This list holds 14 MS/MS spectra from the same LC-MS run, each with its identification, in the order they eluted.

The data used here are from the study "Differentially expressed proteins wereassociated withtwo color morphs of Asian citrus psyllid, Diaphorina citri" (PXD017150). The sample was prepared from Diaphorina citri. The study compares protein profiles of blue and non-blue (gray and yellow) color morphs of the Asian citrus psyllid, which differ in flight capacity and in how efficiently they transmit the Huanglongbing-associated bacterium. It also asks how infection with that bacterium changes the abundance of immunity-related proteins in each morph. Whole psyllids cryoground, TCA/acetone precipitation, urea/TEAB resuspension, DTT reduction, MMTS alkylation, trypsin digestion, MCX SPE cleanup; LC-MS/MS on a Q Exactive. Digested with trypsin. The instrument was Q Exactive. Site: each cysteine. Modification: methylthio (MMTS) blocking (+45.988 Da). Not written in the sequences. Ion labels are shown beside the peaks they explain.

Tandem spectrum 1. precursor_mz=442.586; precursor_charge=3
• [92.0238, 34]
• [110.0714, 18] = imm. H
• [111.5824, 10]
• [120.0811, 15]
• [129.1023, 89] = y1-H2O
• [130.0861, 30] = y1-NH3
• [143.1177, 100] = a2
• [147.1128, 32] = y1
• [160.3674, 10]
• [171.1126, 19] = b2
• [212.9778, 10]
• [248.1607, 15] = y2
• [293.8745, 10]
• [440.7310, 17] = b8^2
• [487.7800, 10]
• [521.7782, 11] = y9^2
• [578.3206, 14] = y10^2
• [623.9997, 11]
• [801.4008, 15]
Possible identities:
- GILKDHTDVVTK, 0.90
PTMs: none
Monoisotopic mass: 1324.7351 Da
Intensity explained: 73%
Bond coverage: 5 of 11

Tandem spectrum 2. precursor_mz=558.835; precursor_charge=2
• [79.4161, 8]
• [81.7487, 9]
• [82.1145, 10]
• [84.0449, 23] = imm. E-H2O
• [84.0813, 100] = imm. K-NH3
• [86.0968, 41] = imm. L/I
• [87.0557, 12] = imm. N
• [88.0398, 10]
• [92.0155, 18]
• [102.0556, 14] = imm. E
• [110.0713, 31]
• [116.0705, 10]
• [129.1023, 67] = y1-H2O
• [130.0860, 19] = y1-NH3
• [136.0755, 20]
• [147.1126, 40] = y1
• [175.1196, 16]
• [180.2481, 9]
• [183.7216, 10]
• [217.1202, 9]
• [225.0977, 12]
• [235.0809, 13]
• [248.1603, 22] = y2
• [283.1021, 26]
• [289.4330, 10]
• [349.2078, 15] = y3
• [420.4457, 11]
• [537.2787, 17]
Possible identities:
- KGENILLTTK, 0.90
PTMs: none
Monoisotopic mass: 1115.6550 Da
Intensity explained: 59%
Bond coverage: 3 of 9

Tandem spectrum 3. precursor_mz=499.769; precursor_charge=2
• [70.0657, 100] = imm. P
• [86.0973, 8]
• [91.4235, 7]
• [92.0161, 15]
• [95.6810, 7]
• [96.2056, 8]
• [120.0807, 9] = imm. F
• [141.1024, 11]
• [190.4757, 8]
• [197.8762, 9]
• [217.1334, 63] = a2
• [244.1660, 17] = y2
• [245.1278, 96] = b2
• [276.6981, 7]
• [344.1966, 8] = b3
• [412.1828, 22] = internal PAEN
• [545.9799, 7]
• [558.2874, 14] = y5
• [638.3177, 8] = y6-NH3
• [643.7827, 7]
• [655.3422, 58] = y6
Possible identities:
- PFVPAENPK, 0.99
PTMs: none
Monoisotopic mass: 997.5233 Da
Intensity explained: 81%
Bond coverage: 4 of 8

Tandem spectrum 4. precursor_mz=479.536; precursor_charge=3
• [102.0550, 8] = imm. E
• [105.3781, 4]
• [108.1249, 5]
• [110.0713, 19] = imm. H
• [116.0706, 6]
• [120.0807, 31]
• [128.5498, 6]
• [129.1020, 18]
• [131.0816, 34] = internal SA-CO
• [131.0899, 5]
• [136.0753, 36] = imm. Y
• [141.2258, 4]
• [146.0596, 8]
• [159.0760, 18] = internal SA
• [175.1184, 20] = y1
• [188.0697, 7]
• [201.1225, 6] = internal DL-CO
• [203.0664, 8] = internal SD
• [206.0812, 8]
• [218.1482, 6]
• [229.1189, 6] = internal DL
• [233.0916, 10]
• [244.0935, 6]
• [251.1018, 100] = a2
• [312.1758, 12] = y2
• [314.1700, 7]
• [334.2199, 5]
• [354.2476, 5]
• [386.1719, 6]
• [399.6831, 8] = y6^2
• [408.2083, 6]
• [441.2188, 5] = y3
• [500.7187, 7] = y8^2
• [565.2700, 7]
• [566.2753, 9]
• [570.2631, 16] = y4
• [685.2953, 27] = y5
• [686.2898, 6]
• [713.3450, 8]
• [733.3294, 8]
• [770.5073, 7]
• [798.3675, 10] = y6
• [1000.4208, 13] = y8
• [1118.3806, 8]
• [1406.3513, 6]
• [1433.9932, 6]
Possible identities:
- DYSASDLDEEHR, 0.99
PTMs: none
Monoisotopic mass: 1435.5852 Da
Intensity explained: 62%
Bond coverage: 7 of 11

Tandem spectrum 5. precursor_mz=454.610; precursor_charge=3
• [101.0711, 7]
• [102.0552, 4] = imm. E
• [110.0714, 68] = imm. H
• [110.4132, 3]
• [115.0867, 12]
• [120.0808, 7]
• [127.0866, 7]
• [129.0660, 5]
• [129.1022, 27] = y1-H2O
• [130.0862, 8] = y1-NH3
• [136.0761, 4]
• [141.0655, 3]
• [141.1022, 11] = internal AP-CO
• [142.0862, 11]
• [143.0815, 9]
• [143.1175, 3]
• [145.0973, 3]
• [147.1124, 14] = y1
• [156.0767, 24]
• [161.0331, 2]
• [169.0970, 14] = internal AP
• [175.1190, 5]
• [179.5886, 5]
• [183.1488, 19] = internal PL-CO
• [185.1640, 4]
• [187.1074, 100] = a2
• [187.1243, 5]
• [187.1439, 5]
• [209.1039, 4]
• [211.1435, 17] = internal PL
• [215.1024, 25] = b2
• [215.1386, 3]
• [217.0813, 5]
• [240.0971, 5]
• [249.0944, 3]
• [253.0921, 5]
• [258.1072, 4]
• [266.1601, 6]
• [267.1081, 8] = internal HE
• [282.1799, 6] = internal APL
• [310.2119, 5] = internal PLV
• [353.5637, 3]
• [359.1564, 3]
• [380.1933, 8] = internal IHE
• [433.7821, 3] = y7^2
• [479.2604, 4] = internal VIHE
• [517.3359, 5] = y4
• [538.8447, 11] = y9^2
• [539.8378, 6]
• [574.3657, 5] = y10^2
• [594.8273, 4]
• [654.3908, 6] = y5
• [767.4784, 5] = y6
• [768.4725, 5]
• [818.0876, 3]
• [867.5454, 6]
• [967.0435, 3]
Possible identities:
- DVAPLVIHEIKK, 0.99
PTMs: none
Monoisotopic mass: 1360.8078 Da
Intensity explained: 66%
Bond coverage: 7 of 11

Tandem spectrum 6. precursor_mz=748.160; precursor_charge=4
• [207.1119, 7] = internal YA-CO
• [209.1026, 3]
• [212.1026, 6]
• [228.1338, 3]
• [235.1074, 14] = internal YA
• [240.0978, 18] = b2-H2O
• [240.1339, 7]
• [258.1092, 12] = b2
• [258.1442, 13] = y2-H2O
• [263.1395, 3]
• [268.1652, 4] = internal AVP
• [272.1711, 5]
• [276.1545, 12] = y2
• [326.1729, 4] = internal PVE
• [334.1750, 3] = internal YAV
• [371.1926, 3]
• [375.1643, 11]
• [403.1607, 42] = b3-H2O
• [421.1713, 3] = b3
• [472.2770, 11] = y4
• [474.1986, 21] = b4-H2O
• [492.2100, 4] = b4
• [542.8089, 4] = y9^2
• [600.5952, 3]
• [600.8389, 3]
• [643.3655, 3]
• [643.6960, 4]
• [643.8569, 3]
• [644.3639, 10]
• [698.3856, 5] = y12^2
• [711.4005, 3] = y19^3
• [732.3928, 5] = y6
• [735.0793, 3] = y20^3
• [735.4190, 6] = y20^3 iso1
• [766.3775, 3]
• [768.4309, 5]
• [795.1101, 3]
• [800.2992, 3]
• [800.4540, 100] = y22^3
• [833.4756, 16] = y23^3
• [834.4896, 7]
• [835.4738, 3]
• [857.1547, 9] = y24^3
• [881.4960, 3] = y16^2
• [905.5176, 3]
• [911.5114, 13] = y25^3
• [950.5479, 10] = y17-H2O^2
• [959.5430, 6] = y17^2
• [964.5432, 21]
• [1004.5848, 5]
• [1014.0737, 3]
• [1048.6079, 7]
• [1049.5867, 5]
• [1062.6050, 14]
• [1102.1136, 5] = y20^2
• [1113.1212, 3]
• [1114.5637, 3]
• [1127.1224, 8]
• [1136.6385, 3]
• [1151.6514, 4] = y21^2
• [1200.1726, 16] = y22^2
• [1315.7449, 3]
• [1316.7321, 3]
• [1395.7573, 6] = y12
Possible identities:
- EQYAVPVAVDRPVAVPVDRPVPYPVEK, 0.99
PTMs: none
Monoisotopic mass: 2988.6073 Da
Intensity explained: 69%
Bond coverage: 14 of 26

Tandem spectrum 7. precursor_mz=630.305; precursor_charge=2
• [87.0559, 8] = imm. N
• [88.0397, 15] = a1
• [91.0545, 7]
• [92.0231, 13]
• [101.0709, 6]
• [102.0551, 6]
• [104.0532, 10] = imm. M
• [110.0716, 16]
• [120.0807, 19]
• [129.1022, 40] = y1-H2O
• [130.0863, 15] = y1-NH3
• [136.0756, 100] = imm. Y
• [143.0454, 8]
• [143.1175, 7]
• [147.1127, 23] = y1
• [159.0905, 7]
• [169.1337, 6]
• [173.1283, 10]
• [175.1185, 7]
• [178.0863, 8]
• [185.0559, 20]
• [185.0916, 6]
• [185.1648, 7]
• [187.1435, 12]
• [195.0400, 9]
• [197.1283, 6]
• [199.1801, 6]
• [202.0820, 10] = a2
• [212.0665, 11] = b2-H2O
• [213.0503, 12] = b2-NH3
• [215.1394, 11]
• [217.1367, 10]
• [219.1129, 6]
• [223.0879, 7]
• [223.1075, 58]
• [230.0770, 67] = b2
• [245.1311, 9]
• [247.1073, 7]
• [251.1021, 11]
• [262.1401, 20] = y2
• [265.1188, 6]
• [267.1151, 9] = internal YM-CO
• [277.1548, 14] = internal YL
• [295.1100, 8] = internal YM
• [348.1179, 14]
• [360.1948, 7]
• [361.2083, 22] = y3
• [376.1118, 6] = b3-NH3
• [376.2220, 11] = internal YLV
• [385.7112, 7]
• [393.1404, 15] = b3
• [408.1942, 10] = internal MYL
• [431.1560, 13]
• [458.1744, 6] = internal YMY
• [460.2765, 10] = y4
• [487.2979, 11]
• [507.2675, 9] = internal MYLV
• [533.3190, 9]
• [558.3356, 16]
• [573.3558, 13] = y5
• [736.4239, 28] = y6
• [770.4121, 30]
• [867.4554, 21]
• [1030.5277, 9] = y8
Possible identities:
- DNYMYLVVDK, 0.99
PTMs: none
Monoisotopic mass: 1258.5904 Da
Intensity explained: 53%
Bond coverage: 8 of 9

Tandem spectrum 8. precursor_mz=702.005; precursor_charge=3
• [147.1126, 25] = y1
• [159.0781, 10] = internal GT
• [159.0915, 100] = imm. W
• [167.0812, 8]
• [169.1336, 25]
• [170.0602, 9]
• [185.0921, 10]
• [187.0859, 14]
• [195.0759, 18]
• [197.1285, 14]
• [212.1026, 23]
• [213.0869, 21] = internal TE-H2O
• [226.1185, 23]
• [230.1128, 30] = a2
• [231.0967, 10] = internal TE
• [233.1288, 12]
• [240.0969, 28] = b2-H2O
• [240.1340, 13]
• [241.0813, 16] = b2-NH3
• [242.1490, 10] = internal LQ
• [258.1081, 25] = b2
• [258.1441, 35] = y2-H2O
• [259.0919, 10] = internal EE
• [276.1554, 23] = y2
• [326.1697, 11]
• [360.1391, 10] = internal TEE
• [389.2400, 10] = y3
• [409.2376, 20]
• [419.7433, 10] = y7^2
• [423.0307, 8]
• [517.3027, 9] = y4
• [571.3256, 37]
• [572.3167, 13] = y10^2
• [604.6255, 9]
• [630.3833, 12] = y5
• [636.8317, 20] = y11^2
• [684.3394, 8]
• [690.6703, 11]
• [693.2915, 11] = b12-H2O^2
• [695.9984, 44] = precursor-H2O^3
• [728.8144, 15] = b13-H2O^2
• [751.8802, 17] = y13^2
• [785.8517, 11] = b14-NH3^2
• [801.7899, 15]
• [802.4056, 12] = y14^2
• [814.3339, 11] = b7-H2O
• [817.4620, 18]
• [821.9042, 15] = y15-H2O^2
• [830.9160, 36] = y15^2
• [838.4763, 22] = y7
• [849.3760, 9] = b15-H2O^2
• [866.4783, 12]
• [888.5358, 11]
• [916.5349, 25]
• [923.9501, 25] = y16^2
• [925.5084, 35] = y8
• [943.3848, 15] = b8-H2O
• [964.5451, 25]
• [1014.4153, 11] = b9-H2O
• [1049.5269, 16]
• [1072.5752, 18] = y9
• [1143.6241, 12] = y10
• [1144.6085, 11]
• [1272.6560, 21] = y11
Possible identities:
- QEWGTTEEAFSHALQLEK, 0.99
PTMs: none
Monoisotopic mass: 2102.9909 Da
Intensity explained: 65%
Bond coverage: 14 of 17

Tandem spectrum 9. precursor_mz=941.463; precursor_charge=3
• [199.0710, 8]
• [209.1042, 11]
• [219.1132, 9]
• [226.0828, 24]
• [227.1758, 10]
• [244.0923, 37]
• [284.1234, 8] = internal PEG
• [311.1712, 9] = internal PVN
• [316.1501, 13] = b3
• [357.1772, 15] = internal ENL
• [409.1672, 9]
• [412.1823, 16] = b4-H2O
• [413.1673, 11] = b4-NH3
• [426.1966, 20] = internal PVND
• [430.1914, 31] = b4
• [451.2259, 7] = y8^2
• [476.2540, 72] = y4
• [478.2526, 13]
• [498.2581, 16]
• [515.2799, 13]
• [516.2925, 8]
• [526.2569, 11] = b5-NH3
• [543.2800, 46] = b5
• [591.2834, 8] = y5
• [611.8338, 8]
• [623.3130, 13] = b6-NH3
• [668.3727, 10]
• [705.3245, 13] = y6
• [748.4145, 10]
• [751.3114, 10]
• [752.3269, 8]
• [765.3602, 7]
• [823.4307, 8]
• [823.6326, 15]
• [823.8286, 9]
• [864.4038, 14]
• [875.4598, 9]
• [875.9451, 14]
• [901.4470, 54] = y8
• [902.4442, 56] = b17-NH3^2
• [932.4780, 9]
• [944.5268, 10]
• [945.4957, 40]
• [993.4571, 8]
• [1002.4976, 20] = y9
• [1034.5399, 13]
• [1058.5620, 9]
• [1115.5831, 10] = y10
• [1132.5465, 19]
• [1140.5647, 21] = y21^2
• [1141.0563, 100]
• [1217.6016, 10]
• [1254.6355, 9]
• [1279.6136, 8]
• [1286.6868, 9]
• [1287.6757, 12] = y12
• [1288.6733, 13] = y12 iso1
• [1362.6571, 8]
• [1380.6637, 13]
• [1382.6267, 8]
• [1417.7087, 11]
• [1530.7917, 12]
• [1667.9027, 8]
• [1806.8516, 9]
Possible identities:
- SVENLPEGQMAHLEATLTPVNDPTMK, 0.90
PTMs: none
Monoisotopic mass: 2821.3626 Da
Intensity explained: 45%
Bond coverage: 10 of 25

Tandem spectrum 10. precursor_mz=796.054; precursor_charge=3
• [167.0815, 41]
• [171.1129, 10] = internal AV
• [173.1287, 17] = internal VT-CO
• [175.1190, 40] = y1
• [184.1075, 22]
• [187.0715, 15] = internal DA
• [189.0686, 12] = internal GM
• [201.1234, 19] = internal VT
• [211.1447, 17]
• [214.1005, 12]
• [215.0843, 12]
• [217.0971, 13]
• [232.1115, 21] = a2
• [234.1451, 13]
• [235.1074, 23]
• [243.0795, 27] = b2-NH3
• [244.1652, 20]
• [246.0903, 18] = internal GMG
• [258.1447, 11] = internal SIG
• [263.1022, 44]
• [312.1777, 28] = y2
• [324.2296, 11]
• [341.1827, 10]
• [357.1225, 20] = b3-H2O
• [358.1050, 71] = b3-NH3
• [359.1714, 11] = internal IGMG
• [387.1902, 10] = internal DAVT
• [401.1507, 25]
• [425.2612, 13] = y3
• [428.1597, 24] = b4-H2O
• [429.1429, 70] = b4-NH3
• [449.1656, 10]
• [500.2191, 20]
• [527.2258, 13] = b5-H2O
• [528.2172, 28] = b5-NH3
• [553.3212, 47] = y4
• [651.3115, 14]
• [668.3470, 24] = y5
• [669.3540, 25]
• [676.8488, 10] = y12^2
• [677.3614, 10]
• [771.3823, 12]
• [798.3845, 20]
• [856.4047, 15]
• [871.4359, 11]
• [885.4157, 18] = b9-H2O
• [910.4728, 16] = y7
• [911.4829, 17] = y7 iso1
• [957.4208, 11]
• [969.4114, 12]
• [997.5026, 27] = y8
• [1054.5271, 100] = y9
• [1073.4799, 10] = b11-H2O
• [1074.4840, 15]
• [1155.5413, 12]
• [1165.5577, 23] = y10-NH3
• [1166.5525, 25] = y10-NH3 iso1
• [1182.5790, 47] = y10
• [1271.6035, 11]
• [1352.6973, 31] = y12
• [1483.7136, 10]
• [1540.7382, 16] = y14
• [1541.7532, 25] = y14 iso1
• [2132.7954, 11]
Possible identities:
- QMDAVTSIGMGLQGSLEDQLHR, 0.99
PTMs: none
Monoisotopic mass: 2385.1417 Da
Intensity explained: 65%
Bond coverage: 11 of 21

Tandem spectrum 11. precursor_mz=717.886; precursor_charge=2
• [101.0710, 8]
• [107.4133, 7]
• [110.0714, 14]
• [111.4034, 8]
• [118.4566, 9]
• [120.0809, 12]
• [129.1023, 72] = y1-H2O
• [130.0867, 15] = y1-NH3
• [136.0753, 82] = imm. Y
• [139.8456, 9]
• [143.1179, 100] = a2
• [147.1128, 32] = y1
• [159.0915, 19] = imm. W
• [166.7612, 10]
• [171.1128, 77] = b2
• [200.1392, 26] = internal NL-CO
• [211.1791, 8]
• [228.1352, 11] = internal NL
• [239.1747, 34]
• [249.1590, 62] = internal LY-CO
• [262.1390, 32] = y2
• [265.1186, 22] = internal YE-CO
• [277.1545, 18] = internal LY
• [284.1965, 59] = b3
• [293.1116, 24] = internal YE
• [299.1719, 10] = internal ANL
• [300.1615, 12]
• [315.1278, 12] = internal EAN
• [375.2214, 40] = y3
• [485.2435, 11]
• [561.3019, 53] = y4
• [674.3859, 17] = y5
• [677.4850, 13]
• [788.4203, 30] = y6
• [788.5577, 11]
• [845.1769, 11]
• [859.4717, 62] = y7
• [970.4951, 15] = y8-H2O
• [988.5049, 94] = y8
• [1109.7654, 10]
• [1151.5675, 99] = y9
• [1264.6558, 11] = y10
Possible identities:
- GLLYEANLWLDK, 0.99
PTMs: none
Monoisotopic mass: 1433.7555 Da
Intensity explained: 85%
Bond coverage: 10 of 11

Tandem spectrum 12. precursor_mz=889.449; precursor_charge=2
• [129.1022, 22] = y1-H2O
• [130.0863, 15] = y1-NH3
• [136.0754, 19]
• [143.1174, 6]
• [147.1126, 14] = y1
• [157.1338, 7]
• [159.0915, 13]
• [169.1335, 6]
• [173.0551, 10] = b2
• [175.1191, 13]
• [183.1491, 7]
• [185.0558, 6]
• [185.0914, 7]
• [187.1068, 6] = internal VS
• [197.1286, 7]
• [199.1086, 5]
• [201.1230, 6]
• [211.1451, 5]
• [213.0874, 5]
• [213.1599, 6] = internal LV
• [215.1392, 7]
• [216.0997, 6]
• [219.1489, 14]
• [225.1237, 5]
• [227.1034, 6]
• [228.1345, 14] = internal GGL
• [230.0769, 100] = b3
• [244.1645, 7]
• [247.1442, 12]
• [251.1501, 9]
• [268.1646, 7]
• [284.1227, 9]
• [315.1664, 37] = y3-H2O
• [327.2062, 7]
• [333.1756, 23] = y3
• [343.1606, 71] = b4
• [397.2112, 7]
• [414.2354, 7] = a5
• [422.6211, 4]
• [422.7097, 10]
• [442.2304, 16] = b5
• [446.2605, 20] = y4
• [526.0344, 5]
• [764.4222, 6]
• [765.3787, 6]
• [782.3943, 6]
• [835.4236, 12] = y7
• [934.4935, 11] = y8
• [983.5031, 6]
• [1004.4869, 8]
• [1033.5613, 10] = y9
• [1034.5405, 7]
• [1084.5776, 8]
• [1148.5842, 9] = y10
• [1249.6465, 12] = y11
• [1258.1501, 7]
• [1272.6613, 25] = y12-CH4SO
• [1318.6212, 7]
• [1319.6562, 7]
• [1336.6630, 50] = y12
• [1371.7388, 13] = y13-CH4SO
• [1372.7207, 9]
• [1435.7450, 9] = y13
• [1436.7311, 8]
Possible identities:
- DGGLVSTDVVM[Oxidation]ELLGEK, 0.99
PTMs: oxidation on M11
Monoisotopic mass: 1776.8815 Da
Intensity explained: 62%
Bond coverage: 12 of 16

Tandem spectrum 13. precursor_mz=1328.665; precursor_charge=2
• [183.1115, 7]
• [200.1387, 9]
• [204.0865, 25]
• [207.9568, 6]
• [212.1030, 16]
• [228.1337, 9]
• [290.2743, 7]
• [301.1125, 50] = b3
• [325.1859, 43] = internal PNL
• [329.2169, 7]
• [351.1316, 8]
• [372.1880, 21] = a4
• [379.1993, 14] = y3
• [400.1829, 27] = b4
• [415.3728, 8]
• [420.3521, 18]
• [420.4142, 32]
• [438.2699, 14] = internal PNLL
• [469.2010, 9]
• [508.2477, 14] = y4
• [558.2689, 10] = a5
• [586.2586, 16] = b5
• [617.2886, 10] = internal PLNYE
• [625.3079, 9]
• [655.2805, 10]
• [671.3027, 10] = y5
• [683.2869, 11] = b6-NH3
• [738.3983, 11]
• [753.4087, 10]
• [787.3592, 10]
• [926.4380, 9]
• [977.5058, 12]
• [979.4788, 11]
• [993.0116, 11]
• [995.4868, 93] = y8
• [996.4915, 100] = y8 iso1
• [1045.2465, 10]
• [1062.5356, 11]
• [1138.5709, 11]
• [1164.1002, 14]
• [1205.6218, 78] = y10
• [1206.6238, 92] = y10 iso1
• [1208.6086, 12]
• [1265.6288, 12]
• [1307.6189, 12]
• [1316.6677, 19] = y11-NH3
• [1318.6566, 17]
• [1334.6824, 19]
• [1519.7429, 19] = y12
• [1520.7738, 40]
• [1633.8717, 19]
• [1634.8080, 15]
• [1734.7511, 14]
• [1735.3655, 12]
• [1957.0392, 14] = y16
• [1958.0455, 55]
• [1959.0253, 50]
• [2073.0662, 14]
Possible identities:
- GDQVWNPNLLWQPIPLNYETMK, 0.90
PTMs: none
Monoisotopic mass: 2655.3155 Da
Intensity explained: 53%
Bond coverage: 10 of 21

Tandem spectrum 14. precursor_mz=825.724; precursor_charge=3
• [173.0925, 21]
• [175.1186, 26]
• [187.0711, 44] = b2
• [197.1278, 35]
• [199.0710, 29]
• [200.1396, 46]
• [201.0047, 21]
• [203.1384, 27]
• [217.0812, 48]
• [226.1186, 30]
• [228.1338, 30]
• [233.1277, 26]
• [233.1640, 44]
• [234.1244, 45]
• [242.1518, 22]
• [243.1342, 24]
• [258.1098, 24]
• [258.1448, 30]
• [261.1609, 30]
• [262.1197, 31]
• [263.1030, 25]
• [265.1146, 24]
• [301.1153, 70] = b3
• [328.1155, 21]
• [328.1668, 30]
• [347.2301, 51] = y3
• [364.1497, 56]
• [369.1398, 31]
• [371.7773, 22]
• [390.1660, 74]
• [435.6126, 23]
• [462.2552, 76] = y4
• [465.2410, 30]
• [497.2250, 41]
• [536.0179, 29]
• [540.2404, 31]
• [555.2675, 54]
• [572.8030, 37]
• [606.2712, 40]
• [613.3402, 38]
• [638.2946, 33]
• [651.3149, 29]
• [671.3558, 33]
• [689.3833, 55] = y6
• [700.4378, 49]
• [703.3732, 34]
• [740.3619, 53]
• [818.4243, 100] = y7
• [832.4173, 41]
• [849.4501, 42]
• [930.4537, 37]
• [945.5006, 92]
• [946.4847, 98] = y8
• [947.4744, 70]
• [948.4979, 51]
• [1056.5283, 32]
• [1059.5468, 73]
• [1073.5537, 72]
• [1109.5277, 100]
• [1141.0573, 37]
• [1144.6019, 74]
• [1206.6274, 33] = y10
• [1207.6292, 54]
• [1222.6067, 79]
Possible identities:
- DANFTDFLESEFLQEQVDSIK, 0.90
PTMs: none
Monoisotopic mass: 2474.1489 Da
Intensity explained: 19%
Bond coverage: 8 of 20